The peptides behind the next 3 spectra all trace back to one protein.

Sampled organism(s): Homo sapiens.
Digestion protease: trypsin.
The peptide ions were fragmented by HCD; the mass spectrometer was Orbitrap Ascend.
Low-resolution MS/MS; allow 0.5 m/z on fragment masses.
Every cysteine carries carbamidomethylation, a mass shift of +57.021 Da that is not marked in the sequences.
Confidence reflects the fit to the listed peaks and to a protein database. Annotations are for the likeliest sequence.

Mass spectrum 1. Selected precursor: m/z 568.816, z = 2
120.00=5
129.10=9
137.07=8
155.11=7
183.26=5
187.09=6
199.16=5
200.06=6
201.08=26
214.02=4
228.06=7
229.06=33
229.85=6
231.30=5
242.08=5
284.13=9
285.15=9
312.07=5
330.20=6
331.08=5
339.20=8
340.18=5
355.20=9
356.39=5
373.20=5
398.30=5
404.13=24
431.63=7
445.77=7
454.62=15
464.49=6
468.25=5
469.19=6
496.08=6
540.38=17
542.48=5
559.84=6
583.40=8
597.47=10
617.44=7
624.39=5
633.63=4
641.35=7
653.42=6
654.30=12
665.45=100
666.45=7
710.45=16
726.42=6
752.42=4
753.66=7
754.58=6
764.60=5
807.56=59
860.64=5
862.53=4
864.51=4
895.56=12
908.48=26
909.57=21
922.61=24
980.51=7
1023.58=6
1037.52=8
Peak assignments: 155.11 (y(1) +K[+8.0142]), 339.20 (y(3) +AI), 468.25 (y(4) +E), 597.47 (y(5) +E), 710.45 (y(6) +L), 807.56 (y(7) +P), 404.13 (y(7)(2+)), 908.48 (y(8) +T), 454.62 (y(8)(2+)), 1037.52 (y(9) +E), 229.06 (b(2) +VE), 330.20 (b(3) +T), 540.38 (b(5) +PL), 137.07 (y(1)-18), 312.07 (b(3)-18), 201.08 (a(2)), 641.35 (a(6)), 559.84 (parent-18(2+))
Possible identities:
  VETPLEEAIK[+8.0142]	almost certain

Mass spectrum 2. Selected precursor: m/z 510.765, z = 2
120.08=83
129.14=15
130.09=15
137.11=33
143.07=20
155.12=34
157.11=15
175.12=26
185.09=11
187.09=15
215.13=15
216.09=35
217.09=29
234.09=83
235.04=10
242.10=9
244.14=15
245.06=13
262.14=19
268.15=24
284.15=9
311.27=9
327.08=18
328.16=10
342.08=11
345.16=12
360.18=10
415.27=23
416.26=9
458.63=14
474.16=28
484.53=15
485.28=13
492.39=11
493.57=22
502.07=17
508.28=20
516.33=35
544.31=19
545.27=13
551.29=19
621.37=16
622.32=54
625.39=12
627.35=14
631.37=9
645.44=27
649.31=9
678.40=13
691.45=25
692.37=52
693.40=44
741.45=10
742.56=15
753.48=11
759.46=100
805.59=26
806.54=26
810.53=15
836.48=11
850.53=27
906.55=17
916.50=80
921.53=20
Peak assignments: 155.12 (y(1) +K[+8.0142]), 268.15 (y(2) +L), 415.27 (y(3) +F), 516.33 (y(4) +T), 645.44 (y(5) +E), 759.46 (y(6) +N), 906.55 (y(7) +F), 262.14 (b(2) +NF), 137.11 (y(1)-18), 627.35 (y(5)-18), 244.14 (b(2)-18), 234.09 (a(2)), 120.08 (imm. F)
Possible identities:
  NFNETFLK[+8.0142]	almost certain

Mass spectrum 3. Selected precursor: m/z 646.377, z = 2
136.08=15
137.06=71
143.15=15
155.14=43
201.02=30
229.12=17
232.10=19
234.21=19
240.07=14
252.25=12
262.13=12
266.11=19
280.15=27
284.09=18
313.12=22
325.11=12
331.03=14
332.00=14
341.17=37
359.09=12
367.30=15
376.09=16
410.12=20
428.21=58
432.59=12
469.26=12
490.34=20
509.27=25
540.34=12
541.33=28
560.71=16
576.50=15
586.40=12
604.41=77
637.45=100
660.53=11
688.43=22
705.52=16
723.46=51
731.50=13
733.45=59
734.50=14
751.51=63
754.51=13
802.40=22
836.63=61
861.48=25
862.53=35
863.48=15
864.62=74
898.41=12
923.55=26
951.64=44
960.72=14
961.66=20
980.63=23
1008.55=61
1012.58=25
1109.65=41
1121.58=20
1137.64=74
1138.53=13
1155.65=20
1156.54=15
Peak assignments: 155.14 (y(1) +K[+8.0142]), 284.09 (y(2) +E), 341.17 (y(3) +G), 428.21 (y(4) +S), 541.33 (y(5) +L), 688.43 (y(6) +F), 802.40 (y(7) +N), 1012.58 (y(9) +PL), 280.15 (b(2) +R[+10.0083]L), 490.34 (b(4) +PL), 604.41 (b(5) +N), 751.51 (b(6) +F), 864.62 (b(7) +L), 951.64 (b(8) +S), 1008.55 (b(9) +G), 1137.64 (b(10) +E), 137.06 (y(1)-18), 586.40 (b(5)-18), 733.45 (b(6)-18), 252.25 (a(2)), 923.55 (a(8)), 980.63 (a(9)), 262.13 (b(2)-18 or y(5)-18(2+)), 637.45 (parent-18(2+)), 734.50 (b(6)-18 iso1), 1138.53 (b(10) iso1)
Possible identities:
  R[+10.0083]LPLNFLSGEK[+8.0142]	almost certain

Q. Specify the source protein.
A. N-alpha-acetyltransferase 15, NatA auxiliary subunit (NAA15, Q9BXJ9).

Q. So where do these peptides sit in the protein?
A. RLPLNFLSGEK (295-305), VETPLEEAIK (650-659), NFNETFLK (749-756).

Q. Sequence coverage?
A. Residue count: 29 covered of 866 total (3%).